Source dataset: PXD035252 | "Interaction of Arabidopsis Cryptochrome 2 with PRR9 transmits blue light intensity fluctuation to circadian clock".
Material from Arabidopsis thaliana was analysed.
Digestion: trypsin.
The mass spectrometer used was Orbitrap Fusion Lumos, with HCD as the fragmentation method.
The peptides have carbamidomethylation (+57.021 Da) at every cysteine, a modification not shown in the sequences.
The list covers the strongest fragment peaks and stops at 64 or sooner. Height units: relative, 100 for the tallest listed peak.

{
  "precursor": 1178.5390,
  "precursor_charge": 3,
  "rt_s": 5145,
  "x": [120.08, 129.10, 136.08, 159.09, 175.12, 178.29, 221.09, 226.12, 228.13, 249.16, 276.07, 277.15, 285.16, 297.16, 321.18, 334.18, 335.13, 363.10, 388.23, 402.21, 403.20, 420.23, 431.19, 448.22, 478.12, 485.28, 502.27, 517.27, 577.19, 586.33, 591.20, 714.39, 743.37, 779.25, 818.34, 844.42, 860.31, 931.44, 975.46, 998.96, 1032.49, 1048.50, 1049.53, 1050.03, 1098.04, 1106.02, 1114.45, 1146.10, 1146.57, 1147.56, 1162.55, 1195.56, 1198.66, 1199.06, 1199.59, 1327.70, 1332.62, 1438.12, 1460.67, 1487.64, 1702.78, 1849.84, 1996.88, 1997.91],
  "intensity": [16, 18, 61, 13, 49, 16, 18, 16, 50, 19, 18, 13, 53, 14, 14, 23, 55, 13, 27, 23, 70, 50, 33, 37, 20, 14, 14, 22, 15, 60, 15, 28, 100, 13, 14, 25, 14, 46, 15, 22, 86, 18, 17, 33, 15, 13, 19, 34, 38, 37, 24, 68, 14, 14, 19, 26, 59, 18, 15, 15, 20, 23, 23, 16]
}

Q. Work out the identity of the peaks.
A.
y1: 175.12
y4: 388.23
y5: 517.27
y7: 743.37
y8: 844.42
y9: 931.44
y10: 1032.49
y11: 1195.56
y12: 1332.62
y13: 1460.67
y15: 1702.78
y16: 1849.84
y17^2+: 998.96
y18^2+: 1048.50
y19^2+: 1106.02
y21^2+: 1199.06
b2: 228.13
b3: 285.16
b4: 448.22
b4-NH3: 431.19
a4: 420.23
internal GY: 221.09
internal YI-CO: 249.16
internal DC: 276.07
internal YI: 277.15
internal GYI: 334.18
internal NGY: 335.13
internal SDC: 363.10
internal SDCD: 478.12
immonium F: 120.08
immonium Y: 136.08

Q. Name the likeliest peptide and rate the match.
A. LNGYIVSDCDSVDVFFNQQHYTSTPEEAAAR - 99%